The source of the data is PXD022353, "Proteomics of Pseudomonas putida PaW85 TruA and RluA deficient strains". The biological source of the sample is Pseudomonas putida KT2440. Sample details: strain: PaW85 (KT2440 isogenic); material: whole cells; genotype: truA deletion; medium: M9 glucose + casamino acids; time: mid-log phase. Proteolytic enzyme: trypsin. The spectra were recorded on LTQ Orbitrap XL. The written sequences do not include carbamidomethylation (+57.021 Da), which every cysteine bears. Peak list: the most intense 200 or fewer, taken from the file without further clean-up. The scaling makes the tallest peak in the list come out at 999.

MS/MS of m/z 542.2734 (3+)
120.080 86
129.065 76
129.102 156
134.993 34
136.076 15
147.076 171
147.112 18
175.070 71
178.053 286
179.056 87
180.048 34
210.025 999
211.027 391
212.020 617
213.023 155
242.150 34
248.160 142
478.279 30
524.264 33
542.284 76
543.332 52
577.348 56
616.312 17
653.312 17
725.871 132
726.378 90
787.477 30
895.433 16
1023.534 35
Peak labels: {"147.11": "y1+ +K", "248.16": "y2+ +T", "524.26": "y4+ +FE", "653.31": "y5+ +E", "895.43": "y7+ +EI", "1023.53": "y8+ +K", "725.87": "y12++", "175.07": "b2+ +SS", "129.10": "y1-H2O+", "147.08": "a2+", "120.08": "Imm-F", "726.38": "y12++ 13C"}
Putative IDs: {"SSGELQKEIEFETK": 0.99}
Monoisotopic mass: 1623.7992 Da | Precursor mass error: -0.5 ppm | Share of listed intensity explained: 24% | Cleavages seen: 7 of 13 | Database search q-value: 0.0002 | Organism: Pseudomonas putida | Precursor neutral mass: 1623.798 Da | Stretches of unproven order: G3-Q6, E8-I9, F11-E12